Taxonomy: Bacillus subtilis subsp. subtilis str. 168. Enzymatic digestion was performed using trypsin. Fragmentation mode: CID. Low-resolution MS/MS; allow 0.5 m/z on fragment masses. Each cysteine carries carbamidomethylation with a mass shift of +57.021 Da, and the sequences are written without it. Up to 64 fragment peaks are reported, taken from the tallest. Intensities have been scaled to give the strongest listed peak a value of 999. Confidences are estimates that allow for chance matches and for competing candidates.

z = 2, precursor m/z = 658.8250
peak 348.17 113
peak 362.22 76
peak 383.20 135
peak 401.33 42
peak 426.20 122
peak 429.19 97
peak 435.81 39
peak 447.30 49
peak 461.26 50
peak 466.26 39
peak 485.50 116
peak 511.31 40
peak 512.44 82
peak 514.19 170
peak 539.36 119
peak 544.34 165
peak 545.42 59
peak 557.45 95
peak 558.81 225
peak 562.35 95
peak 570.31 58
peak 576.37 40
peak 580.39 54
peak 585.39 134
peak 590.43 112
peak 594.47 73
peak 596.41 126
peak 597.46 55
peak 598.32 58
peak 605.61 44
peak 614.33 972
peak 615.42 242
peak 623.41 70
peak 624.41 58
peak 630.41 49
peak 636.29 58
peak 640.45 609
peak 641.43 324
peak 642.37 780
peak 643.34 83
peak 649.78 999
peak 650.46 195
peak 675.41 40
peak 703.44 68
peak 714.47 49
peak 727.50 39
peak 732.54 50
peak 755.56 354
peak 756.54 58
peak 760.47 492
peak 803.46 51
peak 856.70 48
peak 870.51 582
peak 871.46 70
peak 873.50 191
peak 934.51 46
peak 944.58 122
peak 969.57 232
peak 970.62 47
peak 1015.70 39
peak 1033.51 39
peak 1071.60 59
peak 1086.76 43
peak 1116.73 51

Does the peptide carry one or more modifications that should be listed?
No modification to report.

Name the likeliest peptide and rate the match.
EAFVDIGAMHAR
Conf.: 99%

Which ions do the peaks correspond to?
- 348.17: b3
- 383.20: y3
- 429.19: b4-H2O
- 435.81: y8++
- 447.30: b4
- 485.50: y9++
- 514.19: y4
- 544.34: b5-H2O
- 545.42: b5-H2O iso1
- 558.81: y10++
- 562.35: b5
- 585.39: y5
- 594.47: y11++
- 642.37: y6
- 643.34: y6 iso1
- 649.78: precursor-H2O++
- 675.41: b6
- 714.47: b7-H2O
- 732.54: b7
- 755.56: y7
- 756.54: y7 iso1
- 803.46: b8
- 870.51: y8
- 871.46: y8 iso1
- 934.51: b9
- 969.57: y9
- 970.62: y9 iso1
- 1071.60: b10
- 1116.73: y10